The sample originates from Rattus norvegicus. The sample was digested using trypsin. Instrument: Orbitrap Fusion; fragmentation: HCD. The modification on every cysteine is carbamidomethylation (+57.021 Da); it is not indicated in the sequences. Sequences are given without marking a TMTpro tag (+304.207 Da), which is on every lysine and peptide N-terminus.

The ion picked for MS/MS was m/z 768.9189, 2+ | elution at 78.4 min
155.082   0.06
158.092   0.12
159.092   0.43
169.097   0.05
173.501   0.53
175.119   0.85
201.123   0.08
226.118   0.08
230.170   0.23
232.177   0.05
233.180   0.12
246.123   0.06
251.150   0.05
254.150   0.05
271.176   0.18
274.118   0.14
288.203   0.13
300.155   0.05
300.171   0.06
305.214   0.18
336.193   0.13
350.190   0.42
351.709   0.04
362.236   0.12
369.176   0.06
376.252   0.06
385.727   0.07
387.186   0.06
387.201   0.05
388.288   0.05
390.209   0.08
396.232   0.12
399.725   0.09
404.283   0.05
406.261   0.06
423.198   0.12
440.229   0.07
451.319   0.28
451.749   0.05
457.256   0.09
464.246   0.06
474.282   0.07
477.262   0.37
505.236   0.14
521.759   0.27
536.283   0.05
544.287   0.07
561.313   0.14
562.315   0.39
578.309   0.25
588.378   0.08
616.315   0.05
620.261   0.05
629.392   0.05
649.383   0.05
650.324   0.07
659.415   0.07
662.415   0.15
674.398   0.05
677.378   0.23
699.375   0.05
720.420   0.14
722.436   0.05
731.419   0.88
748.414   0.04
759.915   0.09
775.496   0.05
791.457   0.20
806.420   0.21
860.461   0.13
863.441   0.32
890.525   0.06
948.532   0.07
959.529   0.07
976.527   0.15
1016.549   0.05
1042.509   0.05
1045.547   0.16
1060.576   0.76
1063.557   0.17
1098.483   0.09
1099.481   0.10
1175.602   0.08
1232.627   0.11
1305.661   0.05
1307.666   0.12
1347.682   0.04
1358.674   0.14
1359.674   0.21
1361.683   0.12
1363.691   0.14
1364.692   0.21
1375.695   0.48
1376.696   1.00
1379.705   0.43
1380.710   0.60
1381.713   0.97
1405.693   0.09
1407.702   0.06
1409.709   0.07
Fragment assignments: y1 at 175.119; y2 at 288.203; y3 at 474.282; y4 at 561.313; y5 at 674.398; y6 at 731.419; y7 at 860.461; y8 at 959.529; y9 at 1060.576; y10 at 1175.602; b1 at 362.236; b2 at 477.262; b3 at 578.309; b4 at 677.378; b5 at 806.420; b6 at 863.441; b7 at 976.527; b8 at 1063.557; y1-NH3 at 158.092; y2-NH3 at 271.176; y3-NH3 at 457.256; y4-NH3 at 544.287; b8-H2O at 1045.547; a4 at 649.383; a7 at 948.532; precursor-H2O²⁺ at 759.915; int. EGL at 300.155; int. TVEG at 387.186; int. LSW at 387.201; W immonium at 159.092; intact tag at 305.214
Leading candidate: GDTVEGLSWLR
Match probability: 0.99
Modifications: only the fixed ones; Calculated monoisotopic mass: 1535.8268 Da; Mass error: -2.3 ppm; Matched intensity: 39%; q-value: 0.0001; Precursor neutral mass: 1535.823 Da; Order not fixed by the main ion series: none